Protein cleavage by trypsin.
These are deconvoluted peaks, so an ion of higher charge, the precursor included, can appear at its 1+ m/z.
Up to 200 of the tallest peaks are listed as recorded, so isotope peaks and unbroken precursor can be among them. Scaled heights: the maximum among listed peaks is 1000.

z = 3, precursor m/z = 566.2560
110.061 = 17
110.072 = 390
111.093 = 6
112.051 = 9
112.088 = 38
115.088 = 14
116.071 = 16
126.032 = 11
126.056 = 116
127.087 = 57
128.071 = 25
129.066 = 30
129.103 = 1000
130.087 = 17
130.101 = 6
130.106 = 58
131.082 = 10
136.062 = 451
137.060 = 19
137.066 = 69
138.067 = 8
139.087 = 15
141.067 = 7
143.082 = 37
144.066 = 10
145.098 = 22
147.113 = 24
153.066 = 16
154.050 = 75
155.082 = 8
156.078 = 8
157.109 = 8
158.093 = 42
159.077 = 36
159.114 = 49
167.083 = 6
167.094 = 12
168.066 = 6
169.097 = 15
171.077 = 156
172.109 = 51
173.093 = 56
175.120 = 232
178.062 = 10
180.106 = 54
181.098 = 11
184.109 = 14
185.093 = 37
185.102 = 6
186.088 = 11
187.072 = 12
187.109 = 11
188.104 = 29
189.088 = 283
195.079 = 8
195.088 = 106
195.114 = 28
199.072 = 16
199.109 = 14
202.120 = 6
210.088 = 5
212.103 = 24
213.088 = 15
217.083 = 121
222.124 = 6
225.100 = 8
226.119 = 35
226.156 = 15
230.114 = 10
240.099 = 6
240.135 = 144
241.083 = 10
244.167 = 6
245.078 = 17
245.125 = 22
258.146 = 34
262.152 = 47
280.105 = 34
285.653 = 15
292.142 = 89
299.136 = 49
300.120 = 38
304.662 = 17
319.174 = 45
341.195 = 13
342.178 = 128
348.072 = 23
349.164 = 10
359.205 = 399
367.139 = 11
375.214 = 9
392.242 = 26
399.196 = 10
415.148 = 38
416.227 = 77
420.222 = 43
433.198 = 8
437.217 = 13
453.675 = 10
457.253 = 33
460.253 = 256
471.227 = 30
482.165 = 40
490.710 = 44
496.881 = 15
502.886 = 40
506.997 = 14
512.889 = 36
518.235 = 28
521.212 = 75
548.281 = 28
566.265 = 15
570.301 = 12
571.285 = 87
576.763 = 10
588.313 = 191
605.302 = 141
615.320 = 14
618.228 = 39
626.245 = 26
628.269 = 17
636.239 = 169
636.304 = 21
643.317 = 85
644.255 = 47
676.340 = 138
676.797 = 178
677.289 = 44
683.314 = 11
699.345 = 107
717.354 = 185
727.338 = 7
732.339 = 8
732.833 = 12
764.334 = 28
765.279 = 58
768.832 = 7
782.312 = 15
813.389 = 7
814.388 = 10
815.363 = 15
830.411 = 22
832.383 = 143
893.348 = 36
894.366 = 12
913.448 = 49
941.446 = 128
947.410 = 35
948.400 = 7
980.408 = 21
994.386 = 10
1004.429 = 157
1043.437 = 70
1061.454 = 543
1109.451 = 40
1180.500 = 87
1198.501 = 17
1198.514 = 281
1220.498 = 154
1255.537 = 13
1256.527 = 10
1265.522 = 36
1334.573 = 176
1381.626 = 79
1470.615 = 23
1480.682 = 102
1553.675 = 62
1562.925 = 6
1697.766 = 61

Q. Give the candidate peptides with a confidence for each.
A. SEKPGHGGDDEQTPSR
ID confidence: 99%
Other candidates: -

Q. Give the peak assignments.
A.
  110.072 H immonium
  112.088 R-NH3 immonium
  127.087 internal PG-CO
  155.082 internal PG
  157.109 y1-H2O
  158.093 y1-NH3
  167.083 internal PS-H2O
  167.094 internal GH-CO
  173.093 b3(2+)
  175.120 y1
  180.106 y3(2+)
  181.098 internal TP-H2O
  185.093 internal PS
  189.088 a2
  195.088 internal GH
  199.072 b2-H2O
  199.109 internal TP
  202.120 internal QT-CO
  212.103 internal QT-H2O
  217.083 b2
  226.156 internal KP
  230.114 internal QT
  240.135 internal EK-H2O
  245.078 internal DE
  245.125 y2-NH3
  258.146 internal EK
  262.152 y2
  285.653 y5-H2O(2+)
  292.142 internal PGH
  341.195 y3-H2O
  342.178 y3-NH3
  349.164 internal PGHG
  359.205 y3
  367.139 internal HGGD
  433.198 b9(2+)
  460.253 y4
  490.710 b10(2+)
  521.212 internal PGHGGD
  570.301 y5-H2O
  571.285 y5-NH3
  588.313 y5
  628.269 y12(2+)
  676.797 y13(2+)
  699.345 y6-H2O
  717.354 y6
  732.339 b8-H2O
  815.363 y7-NH3
  832.383 y7
  947.410 y8
  980.408 b10
  1004.429 y9
  1043.437 y10-H2O
  1061.454 y10
  1109.451 b11
  1180.500 y11-H2O
  1198.514 y11
  1255.537 y12
  1334.573 y13-H2O
  1480.682 y14